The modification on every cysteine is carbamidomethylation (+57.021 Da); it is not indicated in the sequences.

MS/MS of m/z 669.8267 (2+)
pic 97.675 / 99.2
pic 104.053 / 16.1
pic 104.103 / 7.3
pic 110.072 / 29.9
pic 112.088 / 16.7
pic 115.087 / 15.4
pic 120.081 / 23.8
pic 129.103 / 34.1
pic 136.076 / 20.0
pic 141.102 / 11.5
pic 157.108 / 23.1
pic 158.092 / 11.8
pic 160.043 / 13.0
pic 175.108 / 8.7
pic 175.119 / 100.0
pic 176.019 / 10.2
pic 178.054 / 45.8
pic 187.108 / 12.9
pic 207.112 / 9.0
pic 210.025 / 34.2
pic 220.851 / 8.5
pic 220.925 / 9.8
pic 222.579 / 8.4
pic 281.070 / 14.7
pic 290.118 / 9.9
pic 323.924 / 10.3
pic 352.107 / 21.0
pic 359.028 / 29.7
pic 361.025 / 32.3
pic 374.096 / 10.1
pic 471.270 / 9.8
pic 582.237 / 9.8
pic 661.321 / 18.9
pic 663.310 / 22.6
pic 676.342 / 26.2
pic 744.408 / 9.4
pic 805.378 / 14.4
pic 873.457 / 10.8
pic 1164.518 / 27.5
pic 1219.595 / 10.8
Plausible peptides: {"RQLYDELMDR": "high"}
Mods: none; Molecular formula: C56H91N17O19S; Calculated monoisotopic mass: 1337.6398 Da; Share of listed intensity explained: 35%; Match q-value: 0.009; Precursor neutral mass: 1337.639 Da
Explained peaks: Imm-M 104.053; Imm-R-NH3 112.088; Imm-Y 136.076; y1-H2O 157.108; y1-NH3 158.092; y1 175.119; parent-NH3^2 661.321; y5 663.310; b5 676.342; b6 805.378; b9 1164.518

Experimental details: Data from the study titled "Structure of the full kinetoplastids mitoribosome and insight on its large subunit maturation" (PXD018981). The study covers Leishmania tarentolae and Trypanosoma cruzi cruzi. For digestion, trypsin was used. Acquired on Q Exactive with HCD.